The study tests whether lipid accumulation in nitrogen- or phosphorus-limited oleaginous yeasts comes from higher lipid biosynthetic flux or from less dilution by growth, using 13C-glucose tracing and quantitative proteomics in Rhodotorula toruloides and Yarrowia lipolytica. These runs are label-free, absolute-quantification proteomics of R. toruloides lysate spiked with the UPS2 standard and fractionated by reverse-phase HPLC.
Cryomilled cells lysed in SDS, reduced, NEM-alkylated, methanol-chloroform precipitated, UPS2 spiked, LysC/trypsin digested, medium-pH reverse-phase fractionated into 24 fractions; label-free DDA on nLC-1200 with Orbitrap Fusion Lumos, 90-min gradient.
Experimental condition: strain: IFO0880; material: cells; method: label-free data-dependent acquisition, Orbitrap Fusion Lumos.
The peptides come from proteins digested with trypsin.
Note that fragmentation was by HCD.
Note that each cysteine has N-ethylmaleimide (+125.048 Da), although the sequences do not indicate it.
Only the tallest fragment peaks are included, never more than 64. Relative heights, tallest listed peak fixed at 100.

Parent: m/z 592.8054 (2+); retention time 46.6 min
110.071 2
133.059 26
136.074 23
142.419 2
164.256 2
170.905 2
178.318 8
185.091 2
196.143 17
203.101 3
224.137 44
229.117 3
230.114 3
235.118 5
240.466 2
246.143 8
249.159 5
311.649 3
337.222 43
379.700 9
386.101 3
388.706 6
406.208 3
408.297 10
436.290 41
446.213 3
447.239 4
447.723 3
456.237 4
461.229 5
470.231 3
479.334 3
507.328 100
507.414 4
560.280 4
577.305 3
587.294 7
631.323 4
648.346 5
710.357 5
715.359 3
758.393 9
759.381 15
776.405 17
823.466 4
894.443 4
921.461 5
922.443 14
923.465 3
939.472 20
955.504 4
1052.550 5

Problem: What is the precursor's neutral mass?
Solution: Mass (neutral) 1183.596 Da, computed as (m/z − 1.00728) × 2.

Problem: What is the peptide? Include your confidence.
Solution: QTPHLAQYLN, probability 0.99

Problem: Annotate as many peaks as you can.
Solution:
Imm-H 110.071
y_1 133.059
Imm-Y 136.074
y_2-NH3 229.117
b_2 230.114
y_2 246.143
b_7-H2O++ 379.700
b_7++ 388.706
b_4-H2O 446.213
b_8-H2O++ 461.229
b_8++ 470.231
b_5-NH3 560.280
b_5 577.305
b_6-NH3 631.323
b_6 648.346
internal PHLAQY 710.357
b_7-H2O 758.393
b_7-NH3 759.381
b_7 776.405
b_8-H2O 921.461
b_8-NH3 922.443
b_8 939.472
y_8 955.504
b_9 1052.550

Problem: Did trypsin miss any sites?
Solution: Missed sites: 0.

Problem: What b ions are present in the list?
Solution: b2, b5, b6, b7, b8 and b9.

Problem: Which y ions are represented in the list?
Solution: y1, y2 and y8.